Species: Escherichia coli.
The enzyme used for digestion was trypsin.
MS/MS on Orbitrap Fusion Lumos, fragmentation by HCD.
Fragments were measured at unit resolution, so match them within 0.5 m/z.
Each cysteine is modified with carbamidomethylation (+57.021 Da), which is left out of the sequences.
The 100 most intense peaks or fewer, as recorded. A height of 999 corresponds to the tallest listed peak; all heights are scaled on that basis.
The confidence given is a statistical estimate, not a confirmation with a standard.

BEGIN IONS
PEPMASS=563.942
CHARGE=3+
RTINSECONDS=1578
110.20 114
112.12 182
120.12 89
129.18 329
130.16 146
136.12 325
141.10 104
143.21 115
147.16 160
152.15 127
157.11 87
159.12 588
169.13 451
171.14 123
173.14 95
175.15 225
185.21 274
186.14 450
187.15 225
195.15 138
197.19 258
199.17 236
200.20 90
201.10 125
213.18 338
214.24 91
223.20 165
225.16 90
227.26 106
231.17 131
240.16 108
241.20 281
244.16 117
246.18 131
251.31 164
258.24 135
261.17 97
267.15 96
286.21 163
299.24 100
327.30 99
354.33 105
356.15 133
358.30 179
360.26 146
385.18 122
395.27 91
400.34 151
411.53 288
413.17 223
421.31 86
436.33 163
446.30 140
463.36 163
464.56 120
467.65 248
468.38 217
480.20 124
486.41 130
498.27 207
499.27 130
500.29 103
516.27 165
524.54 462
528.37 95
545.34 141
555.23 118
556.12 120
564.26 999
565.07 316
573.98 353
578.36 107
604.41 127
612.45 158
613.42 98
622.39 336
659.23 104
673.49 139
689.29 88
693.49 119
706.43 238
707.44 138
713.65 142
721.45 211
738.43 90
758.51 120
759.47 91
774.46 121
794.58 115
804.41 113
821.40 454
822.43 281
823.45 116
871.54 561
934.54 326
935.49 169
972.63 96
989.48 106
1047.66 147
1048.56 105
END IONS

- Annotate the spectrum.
  - 157.11: y1-H2O
- 175.15: y1
- 231.17: a2
- 356.15: b3-H2O
- 446.30: y3-NH3
- 463.36: y3
- 467.65: y7++
- 524.54: y8++
- 573.98: y9++
- 578.36: y4
- 659.23: y11++
- 706.43: y5
- 707.44: y5 13C
- 758.51: b13++
- 804.41: y6-NH3
- 821.40: y6
- 822.43: y6 13C
- 934.54: y7
- 935.49: y7 13C
- 1047.66: y8
- 1048.56: y8 13C

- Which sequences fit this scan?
  EEDGIVLIDQDKCR (prob. 0.99)